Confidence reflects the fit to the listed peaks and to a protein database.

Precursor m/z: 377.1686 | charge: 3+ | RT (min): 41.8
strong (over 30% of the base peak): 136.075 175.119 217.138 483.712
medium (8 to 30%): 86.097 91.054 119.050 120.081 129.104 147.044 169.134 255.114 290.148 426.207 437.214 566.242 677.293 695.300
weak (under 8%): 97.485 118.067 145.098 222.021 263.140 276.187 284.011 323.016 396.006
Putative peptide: YDREEFDR, very high, 99%
Molecular formula: C48H68N14O18 | Calculated monoisotopic mass: 1128.4836 Da | Error: +0.3 ppm | Matched intensity: 54% | Bonds covered: 6 of 7 | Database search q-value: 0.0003 | Species: Streptococcus pneumoniae | Neutral mass: 1128.484 Da | Stretches of unproven order: none
Marked peaks: 136.075: immonium Y, 175.119: y1, 483.712: y7++, 120.081: immonium F, 426.207: y6++, 677.293: y5-H2O, 437.214: y3, 290.148: y2, 695.300: y5

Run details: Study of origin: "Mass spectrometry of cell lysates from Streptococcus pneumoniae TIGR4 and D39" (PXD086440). Species listed for the study: Streptococcus pneumoniae TIGR4 and Streptococcus pneumoniae D39. Proteins were digested with trypsin. Instrument used: Q Exactive HF.